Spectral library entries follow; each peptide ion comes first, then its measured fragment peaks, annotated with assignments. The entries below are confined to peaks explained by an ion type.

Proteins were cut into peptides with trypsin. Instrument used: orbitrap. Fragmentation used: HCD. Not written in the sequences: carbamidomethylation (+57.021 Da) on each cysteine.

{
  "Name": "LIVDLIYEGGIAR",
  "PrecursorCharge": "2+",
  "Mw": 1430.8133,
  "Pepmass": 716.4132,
  "peaks": [[136.07, 252, "imm(Y)"], [199.18, 805, "a2"], [227.18, 718, "b2"], [328.19, 282, "int(IVD)"], [441.27, 385, "b4"], [473.29, 332, "y5"], [554.35, 246, "b5"], [602.32, 233, "y6"], [765.38, 1000, "y7"], [878.47, 628, "y8"], [991.56, 300, "y9"], [1106.58, 635, "y10"], [1205.66, 747, "y11"]]
}
How sure: 99%